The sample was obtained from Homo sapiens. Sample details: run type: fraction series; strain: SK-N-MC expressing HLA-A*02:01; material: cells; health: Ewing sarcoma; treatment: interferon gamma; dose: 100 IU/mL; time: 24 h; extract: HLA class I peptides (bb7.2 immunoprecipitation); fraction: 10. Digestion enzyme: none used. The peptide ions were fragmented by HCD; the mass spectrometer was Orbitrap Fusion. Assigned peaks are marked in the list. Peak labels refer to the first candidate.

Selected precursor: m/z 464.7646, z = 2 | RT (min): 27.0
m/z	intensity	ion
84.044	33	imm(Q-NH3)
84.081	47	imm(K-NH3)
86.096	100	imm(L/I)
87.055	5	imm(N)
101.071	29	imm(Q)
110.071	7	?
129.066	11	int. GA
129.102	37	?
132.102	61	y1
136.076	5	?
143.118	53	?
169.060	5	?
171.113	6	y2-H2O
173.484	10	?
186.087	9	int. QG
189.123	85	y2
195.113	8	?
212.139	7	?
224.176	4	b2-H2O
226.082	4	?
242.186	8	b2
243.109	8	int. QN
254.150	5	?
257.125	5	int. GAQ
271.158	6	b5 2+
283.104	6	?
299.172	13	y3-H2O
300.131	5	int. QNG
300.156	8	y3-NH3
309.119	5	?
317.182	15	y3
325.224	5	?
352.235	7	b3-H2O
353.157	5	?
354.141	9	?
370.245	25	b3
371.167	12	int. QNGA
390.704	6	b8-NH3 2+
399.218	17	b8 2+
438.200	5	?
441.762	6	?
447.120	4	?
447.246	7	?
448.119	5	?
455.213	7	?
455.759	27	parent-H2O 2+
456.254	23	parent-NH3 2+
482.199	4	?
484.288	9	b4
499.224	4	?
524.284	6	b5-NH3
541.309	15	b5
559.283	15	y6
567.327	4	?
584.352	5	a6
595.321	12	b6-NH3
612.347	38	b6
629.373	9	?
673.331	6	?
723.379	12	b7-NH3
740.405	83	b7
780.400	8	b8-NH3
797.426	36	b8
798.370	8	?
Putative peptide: KIQNGAQGI [confident, 99%]
Modifications: none | Molecular formula: C39H69N13O13 | Calculated monoisotopic mass: 927.5138 Da | Error: +0.9 ppm | Intensity explained: 77% | Protein: Heterogeneous nuclear ribonucleoprotein H (HNRNPH1, P31943) | Protein positions: 35-43 | Organism: Homo sapiens | Precursor neutral mass: 927.515 Da